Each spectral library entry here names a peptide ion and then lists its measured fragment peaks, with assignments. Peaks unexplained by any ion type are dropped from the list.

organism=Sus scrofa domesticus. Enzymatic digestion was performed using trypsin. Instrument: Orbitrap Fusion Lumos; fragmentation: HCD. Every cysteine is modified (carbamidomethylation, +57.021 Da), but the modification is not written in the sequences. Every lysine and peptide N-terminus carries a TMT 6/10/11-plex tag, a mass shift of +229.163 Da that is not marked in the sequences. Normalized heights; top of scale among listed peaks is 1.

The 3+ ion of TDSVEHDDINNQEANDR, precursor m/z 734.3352
110.071 ... 0.89 (H immonium)
175.119 ... 0.34 (y(1))
230.170 ... 1.00 (whole tag)
368.120 ... 0.20 (internal HDD)
446.245 ... 0.25 (b(2))
475.225 ... 0.16 (y(4))
507.240 ... 0.30 (b(7)++)
533.277 ... 0.36 (b(3))
564.753 ... 0.51 (b(8)++)
604.267 ... 0.11 (y(5))
604.350 ... 0.21 (a(4))
632.345 ... 0.37 (b(4))
732.327 ... 0.08 (y(6))
761.383 ... 0.72 (b(5))
829.341 ... 0.07 (y(7)-NH3)
846.368 ... 0.09 (y(7))
960.410 ... 0.20 (y(8))
1073.494 ... 0.13 (y(9))
Confidence: 0.99

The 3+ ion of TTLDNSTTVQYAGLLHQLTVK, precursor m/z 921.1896
110.071 ... 0.25 (H immonium)
136.075 ... 0.19 (Y immonium)
230.170 ... 1.00 (whole tag)
376.276 ... 0.57 (y(1))
432.266 ... 0.09 (b(2))
475.344 ... 0.15 (y(2))
545.349 ... 0.10 (b(3))
576.392 ... 0.25 (y(3))
660.377 ... 0.37 (b(4))
689.476 ... 0.21 (y(4))
774.419 ... 0.19 (b(5))
800.507 ... 0.08 (y(5)-NH3)
817.534 ... 0.20 (y(5))
861.451 ... 0.17 (b(6))
944.488 ... 0.12 (b(7)-H2O)
954.592 ... 0.14 (y(6))
962.499 ... 0.14 (b(7))
1045.535 ... 0.24 (b(8)-H2O)
1063.546 ... 0.20 (b(8))
1144.604 ... 0.11 (b(9)-H2O)
1162.612 ... 0.10 (b(9))
1290.674 ... 0.12 (b(10))
Confidence: 0.99

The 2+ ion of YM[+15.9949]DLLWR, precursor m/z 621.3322
136.076 ... 0.22 (Y immonium)
158.092 ... 0.10 (y(1)-NH3)
159.092 ... 0.34 (W immonium)
175.119 ... 0.51 (y(1))
230.170 ... 1.00 (whole tag)
344.172 ... 0.26 (y(2)-NH3)
361.198 ... 0.08 (y(2))
365.239 ... 0.68 (a(1))
393.234 ... 0.14 (b(1))
457.257 ... 0.04 (y(3)-NH3)
474.282 ... 0.04 (y(3))
476.271 ... 0.04 (b(2)-CH4SO)
587.366 ... 0.55 (y(4))
589.332 ... 0.90 (precursor-CH4SO++)
591.298 ... 0.81 (b(3)-CH4SO)
655.296 ... 0.20 (b(3))
702.393 ... 0.09 (y(5))
704.382 ... 0.46 (b(4)-CH4SO)
768.380 ... 0.07 (b(4))
785.429 ... 0.15 (y(6)-CH4SO)
817.465 ... 0.29 (b(5)-CH4SO)
Confidence: 0.99

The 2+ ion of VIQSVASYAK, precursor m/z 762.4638
136.076 ... 0.10 (Y immonium)
230.170 ... 1.00 (whole tag)
301.243 ... 0.17 (a(1))
329.238 ... 0.26 (b(1))
376.276 ... 0.62 (y(1))
442.323 ... 0.09 (b(2))
447.313 ... 0.06 (y(2))
570.381 ... 0.08 (b(3))
610.376 ... 0.05 (y(3))
657.413 ... 0.09 (b(4))
697.408 ... 0.07 (y(4))
756.482 ... 0.05 (b(5))
768.445 ... 0.07 (y(5))
827.517 ... 0.04 (b(6))
Confidence: 0.99

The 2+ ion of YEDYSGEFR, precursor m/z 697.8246
120.081 ... 0.27 (F immonium)
136.076 ... 0.28 (Y immonium)
158.092 ... 0.19 (y(1)-NH3)
175.119 ... 0.46 (y(1))
187.071 ... 0.05 (internal GE)
230.170 ... 1.00 (whole tag)
245.077 ... 0.05 (internal ED)
251.103 ... 0.07 (internal YS)
274.103 ... 0.10 (internal SGE)
305.161 ... 0.25 (y(2)-NH3)
322.187 ... 0.61 (y(2))
365.239 ... 0.13 (a(1))
393.234 ... 0.17 (b(1))
408.140 ... 0.06 (internal EDY)
494.282 ... 0.08 (a(2))
508.252 ... 0.05 (y(4))
522.277 ... 0.17 (b(2))
595.284 ... 0.07 (y(5))
637.304 ... 0.89 (b(3))
740.336 ... 0.06 (y(6)-H2O)
741.320 ... 0.05 (y(6)-NH3)
758.347 ... 0.60 (y(6))
772.372 ... 0.08 (a(4))
800.367 ... 0.19 (b(4))
859.404 ... 0.07 (a(5))
873.373 ... 0.13 (y(7))
887.399 ... 0.15 (b(5))
926.409 ... 0.05 (b(6)-H2O)
944.419 ... 0.24 (b(6))
1002.415 ... 0.09 (y(8))
1045.468 ... 0.16 (a(7))
1073.462 ... 0.13 (b(7))
Confidence: 0.99

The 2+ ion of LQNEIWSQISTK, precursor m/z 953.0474
159.091 ... 0.08 (W immonium)
201.123 ... 0.02 (internal IS)
216.097 ... 0.03 (internal SQ)
226.082 ... 0.03 (internal NE-H2O)
230.170 ... 1.00 (whole tag)
243.108 ... 0.02 (internal QN)
244.092 ... 0.04 (internal NE)
315.259 ... 0.16 (a(1))
343.254 ... 0.23 (b(1))
354.140 ... 0.02 (internal QNE-H2O)
357.176 ... 0.05 (internal NEI)
372.151 ... 0.06 (internal QNE)
376.276 ... 0.23 (y(1))
443.318 ... 0.04 (a(2))
471.313 ... 0.18 (b(2))
477.323 ... 0.11 (y(2))
485.234 ... 0.02 (internal QNEI)
557.361 ... 0.06 (a(3))
564.355 ... 0.21 (y(3))
585.356 ... 0.21 (b(3))
677.439 ... 0.08 (y(4))
686.403 ... 0.31 (a(4))
697.370 ... 0.03 (b(4)-NH3)
714.398 ... 0.57 (b(4))
788.470 ... 0.03 (y(5)-NH3)
799.487 ... 0.09 (a(5))
805.498 ... 0.04 (y(5))
827.481 ... 0.24 (b(5))
892.529 ... 0.11 (y(6))
985.565 ... 0.04 (a(6))
1013.561 ... 0.12 (b(6))
1078.606 ... 0.08 (y(7))
1082.582 ... 0.04 (b(7)-H2O)
1100.592 ... 0.07 (b(7))
1191.689 ... 0.02 (y(8))
1200.656 ... 0.03 (a(8))
1228.651 ... 0.05 (b(8))
Confidence: 0.99